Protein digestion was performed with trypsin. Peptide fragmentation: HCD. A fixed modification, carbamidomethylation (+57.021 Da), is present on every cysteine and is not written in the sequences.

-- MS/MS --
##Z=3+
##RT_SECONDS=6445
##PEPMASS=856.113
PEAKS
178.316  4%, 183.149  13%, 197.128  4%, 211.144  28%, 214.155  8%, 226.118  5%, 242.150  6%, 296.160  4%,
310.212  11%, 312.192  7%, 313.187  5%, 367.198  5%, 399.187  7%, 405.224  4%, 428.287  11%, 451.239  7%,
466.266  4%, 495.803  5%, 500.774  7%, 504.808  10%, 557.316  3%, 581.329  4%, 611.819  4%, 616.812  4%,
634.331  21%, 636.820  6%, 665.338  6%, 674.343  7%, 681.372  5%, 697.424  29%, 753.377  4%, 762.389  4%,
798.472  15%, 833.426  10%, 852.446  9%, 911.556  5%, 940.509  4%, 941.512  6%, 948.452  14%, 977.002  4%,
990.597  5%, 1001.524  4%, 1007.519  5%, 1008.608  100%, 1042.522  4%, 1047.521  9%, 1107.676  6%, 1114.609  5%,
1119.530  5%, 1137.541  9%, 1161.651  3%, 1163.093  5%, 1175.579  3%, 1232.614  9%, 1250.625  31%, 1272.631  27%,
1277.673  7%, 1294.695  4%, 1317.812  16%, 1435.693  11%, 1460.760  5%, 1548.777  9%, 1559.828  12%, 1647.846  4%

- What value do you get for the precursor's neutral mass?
  A neutral mass of 2565.317 Da follows from (m/z − 1.00728) × 3.

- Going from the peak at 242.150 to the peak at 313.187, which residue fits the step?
  Observed 71.037, residue mass 71.037, matched to alanine (A).

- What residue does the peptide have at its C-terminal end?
  Arginine (R)

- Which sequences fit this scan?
  QLAAVMPAHVIYPQVDAQPAGFSR
Probability: 99%

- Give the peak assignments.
  1272.631	y12
634.331	y6
948.452	y9
1435.693	y13
833.426	y8
1047.521	y10
1548.777	y14
214.155	a2
1277.673	b12-NH3
451.239	b9-H2O++
500.774	b10-H2O++
242.150	b2
636.820	y12++
1163.093	y22++
367.198	b4-NH3
1114.609	b11-NH3
226.118	internal-PAG
681.372	internal-PAHVIY
313.187	b3
296.160	b3-NH3
466.266	b5-NH3
1042.522	y19++
1001.524	b10-NH3
1294.695	b12
762.389	y7
1647.846	y15
405.224	internal-PAHV
977.002	y18++
1175.579	y11
557.316	b11-H2O++

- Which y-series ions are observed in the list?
  y6, y7, y8, y9, y10, y11, y12, y13, y14, y15, y18, y19 and y22.

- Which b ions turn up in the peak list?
  b2, b3 and b12.